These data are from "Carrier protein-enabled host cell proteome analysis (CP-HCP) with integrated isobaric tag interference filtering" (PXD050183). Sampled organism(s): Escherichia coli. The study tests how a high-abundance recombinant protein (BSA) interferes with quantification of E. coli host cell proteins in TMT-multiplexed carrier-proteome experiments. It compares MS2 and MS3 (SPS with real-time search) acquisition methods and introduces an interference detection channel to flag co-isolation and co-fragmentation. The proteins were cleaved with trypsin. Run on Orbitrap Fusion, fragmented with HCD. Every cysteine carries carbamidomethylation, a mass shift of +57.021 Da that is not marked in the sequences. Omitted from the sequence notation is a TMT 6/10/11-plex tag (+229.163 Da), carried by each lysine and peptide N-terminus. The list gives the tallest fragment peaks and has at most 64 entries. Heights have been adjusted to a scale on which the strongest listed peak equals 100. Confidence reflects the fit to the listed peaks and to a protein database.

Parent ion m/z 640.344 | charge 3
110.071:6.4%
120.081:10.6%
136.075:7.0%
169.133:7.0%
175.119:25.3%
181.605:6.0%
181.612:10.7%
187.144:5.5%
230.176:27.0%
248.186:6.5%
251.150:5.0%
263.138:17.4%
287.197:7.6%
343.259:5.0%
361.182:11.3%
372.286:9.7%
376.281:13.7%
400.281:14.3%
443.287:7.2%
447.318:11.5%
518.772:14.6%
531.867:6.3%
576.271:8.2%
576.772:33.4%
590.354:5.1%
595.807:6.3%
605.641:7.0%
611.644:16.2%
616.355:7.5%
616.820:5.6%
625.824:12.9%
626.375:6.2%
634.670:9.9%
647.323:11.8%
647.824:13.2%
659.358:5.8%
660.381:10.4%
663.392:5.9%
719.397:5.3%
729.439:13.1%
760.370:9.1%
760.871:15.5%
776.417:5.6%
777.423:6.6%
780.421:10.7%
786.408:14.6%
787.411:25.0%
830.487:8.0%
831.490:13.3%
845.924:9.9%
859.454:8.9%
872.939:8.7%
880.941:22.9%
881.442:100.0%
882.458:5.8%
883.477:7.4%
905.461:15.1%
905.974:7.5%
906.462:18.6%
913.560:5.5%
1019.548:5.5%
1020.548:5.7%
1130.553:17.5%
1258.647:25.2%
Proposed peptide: GLPEGAEIAVQLEGER with a sodium ion in place of a proton (+21.982 Da); the site is not settled
Est. probability: 35%
Not ruled out: none
Observed mass: 1918.010 Da
Peak annotations:
mz,ion
175.12,y1
361.18,y3
647.32,y12^2+
760.37,y14^2+
287.20,b1
400.28,b2
626.38,b4
905.46,b7
883.48,y8-H2O
372.29,a2
634.67,prec-NH3^3+
647.82,y12^2+ iso1
760.87,y14^2+ iso1